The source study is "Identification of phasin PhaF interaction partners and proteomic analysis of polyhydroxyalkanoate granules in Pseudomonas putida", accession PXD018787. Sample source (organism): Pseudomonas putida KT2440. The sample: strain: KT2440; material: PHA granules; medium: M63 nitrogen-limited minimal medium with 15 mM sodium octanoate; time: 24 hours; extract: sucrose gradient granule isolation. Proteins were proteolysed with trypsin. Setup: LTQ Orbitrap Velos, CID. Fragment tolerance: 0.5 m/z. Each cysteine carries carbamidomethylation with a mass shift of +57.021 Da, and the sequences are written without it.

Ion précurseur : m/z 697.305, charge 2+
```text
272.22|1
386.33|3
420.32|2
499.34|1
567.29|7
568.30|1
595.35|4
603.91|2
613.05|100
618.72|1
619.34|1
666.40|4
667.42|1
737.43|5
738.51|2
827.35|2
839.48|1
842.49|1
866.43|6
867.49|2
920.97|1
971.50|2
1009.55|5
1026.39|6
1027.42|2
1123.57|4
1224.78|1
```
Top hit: FGYCEAVFSDAK, 99%
Modified residues: only the fixed ones
Elemental formula: C63H88N14O20S
Calculated monoisotopic mass: 1392.6020 Da
Matched intensity: 29%
Bonds covered: 7 of 11
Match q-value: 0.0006
Protein's organism: Pseudomonas putida
Annotated peaks: y4 at 420.32; y5 at 567.29; y5 isotope at 568.30; y10 2+ at 595.35; y6 at 666.40; y6 isotope at 667.42; y7 at 737.43; y7 isotope at 738.51; b7 at 827.35; y8 at 866.43; y8 isotope at 867.49; y9-NH3 at 1009.55; y9 at 1026.39; y9 isotope at 1027.42